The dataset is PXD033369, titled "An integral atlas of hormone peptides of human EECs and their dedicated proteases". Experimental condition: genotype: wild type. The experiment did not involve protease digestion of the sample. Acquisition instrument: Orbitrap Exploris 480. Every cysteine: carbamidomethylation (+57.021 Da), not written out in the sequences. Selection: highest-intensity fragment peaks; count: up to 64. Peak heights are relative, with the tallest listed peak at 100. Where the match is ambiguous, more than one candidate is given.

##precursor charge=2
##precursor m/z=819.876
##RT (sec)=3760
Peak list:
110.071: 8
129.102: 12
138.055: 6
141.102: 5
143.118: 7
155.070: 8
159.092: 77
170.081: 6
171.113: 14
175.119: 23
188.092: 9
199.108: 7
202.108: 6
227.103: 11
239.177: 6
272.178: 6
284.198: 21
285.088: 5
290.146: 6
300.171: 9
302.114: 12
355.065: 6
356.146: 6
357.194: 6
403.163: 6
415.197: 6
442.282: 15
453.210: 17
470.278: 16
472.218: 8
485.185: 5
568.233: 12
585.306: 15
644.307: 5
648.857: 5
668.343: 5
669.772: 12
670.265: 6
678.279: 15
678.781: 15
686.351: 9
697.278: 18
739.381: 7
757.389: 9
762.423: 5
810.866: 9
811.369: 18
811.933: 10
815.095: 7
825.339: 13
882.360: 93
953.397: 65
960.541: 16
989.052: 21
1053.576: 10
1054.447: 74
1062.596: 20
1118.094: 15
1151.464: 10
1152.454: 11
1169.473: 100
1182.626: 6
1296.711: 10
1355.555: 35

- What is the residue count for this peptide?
  Length: 14 residues.

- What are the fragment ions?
  175.12 (y1), 290.15 (y2), 453.21 (y3), 568.23 (y4), 697.28 (y5), 825.34 (y6), 882.36 (y7), 953.40 (y8), 1054.45 (y9), 1169.47 (y10), 1355.56 (y11), 678.28 (y11++), 171.11 (b2), 284.20 (b3), 470.28 (b4), 585.31 (b5), 686.35 (b6), 757.39 (b7), 1151.46 (y10-H2O), 1152.45 (y10-NH3), 669.77 (y11-NH3++), 668.34 (b6-H2O), 739.38 (b7-H2O), 143.12 (a2), 442.28 (a4), 810.87 (prec-H2O++), 811.37 (prec-NH3++), 272.18 (int LW-CO), 300.17 (int LW), 302.11 (int WD), 357.19 (int GLW), 403.16 (int WDT), 415.20 (int LWD), 472.22 (int GLWD), 159.09 (imm. W), 678.78 (y11++ isotope)

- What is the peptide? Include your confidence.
  LGLWDTAGQEDYDR (99%)